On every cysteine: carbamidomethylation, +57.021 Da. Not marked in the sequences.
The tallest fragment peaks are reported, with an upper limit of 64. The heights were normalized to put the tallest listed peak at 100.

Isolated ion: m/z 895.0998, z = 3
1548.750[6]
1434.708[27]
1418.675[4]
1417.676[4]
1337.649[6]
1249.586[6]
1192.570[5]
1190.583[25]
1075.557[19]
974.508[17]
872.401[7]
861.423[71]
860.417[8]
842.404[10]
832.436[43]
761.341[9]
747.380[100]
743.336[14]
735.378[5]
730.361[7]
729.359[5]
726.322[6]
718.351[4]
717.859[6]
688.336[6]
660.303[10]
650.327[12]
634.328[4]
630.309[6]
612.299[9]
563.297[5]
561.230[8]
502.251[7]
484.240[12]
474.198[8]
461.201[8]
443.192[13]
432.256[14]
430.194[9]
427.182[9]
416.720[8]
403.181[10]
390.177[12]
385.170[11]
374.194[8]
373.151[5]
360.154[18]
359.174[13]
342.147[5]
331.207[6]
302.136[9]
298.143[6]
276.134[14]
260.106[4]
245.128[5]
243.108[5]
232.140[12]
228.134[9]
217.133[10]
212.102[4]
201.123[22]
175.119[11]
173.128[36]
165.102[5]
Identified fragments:
175.119,y1
232.140,y2
331.207,y3
432.256,y4
563.297,y5
650.327,y6
747.380,y7
374.194,y7^2
861.423,y8
974.508,y9
1075.557,y10
1190.583,y11
1337.649,y12
1434.708,y13
717.859,y13^2
1548.750,y14
201.123,b2
403.181,b4
502.251,b5
630.309,b6
761.341,b7
860.417,b8
1249.586,b11
730.361,y7-17
1417.676,y13-17
385.170,b4-18
484.240,b5-18
612.299,b6-18
743.336,b7-18
842.404,b8-18
173.128,a2
212.102,internal NP
217.133,internal PF-28
228.134,internal VQ
243.108,internal QN
245.128,internal PF
260.106,internal QM
276.134,internal FQ
302.136,internal VSD
359.174,internal VQM
360.154,internal PFD
390.177,internal FQN
430.194,internal SDVQ
461.201,internal PFDT
474.198,internal DVQM
1418.675,y13-17 isotope
Best candidate: TVSDVQMVFQNPFDTLNPSMTVGR (prob. 0.99)
Modified residues: none; Molecular formula: C116H183N31O38S2; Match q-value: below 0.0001; Measured neutral mass: 2682.278 Da; Order taken from the database: T1-V2, S3-D4, F9-Q10

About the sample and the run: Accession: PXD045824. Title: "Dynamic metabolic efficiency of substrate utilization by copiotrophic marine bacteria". The study covers Alteromonas macleodii and Ruegeria pomeroyi DSS-3. Recorded for this sample: strain: DSS-3; material: cells; medium: acetate. Cleavage enzyme: trypsin. Note that the instrument was Orbitrap Fusion.